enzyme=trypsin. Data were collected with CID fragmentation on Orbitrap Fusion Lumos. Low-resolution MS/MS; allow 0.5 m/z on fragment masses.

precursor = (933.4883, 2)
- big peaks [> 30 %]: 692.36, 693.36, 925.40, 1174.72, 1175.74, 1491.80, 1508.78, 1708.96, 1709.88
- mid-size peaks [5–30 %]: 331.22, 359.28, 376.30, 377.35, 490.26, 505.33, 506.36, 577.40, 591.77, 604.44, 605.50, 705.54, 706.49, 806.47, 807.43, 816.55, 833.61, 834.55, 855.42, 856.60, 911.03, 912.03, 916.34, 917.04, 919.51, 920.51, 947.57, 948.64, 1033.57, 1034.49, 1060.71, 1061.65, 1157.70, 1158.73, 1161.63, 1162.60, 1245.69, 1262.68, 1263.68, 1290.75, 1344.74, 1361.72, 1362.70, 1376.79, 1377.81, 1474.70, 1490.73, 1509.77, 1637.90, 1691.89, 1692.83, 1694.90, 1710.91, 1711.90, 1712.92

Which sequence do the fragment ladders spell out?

With a charge of 2+, the precursor at m/z 933.4883 amounts to 1864.962 Da as a neutral molecule.

Here is the y series, read from the C-terminus and starting from water plus a proton (19.018):
y1 376.30: +357.28 = K(+229.16)
y2 505.33: +129.03 = E
y3 604.44: +99.11 = V
y4 705.54: +101.10 = T
y5 833.61: +128.07 = Q
y6 947.57: +113.96 = N
y7 1060.71: +113.14 = L/I
y8 1174.72: +114.01 = N
y10 1376.79: +202.07 = a gap that may be A + M, or D + S, or T + T (this step gives no order)
Subtract the last y ion from the whole peptide (MH+): 489.18 = a gap that may be E + M, or F + L/I, or L/I + M(+15.99), or P + Y, after taking off the terminal +229.16 (this step gives no order)

b series (read from the N-terminus; start 1.007, a proton):
b1 359.28: +358.27 = E with the terminal +229.16
b2 490.26: +130.98 = M
b3 577.40: +87.14 = S
b4 692.36: +114.96 = D
b5 806.47: +114.11 = N
b6 919.51: +113.04 = L/I
b7 1033.57: +114.06 = N
b8 1161.63: +128.06 = Q
b9 1262.68: +101.05 = T
b10 1361.72: +99.04 = V
b11 1490.73: +129.01 = E
Delta (MH+ - H2O - last b): 357.23 = K(+229.16)

(+229.16)-EMSDNLNQTVEK(+229.16) matches; calculated mass 1864.961 Da. The mass differences alone cannot distinguish L from I.

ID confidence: near certain
Peak annotations: 331.22 = a1, 359.28 = b1, 376.30 = y1, 377.35 = y1 M+1, 490.26 = b2, 505.33 = y2, 506.36 = y2 M+1, 577.40 = b3, 604.44 = y3, 605.50 = y3 M+1, 692.36 = b4, 693.36 = b4 M+1, 705.54 = y4, 806.47 = b5, 816.55 = y5-NH3, 833.61 = y5, 919.51 = b6, 920.51 = b6 M+1, 925.40 = precursor-NH3^2+, 947.57 = y6, 1033.57 = b7, 1060.71 = y7, 1157.70 = y8-NH3, 1161.63 = b8, 1174.72 = y8, 1245.69 = b9-NH3, 1262.68 = b9, 1344.74 = b10-NH3, 1361.72 = b10, 1376.79 = y10, 1490.73 = b11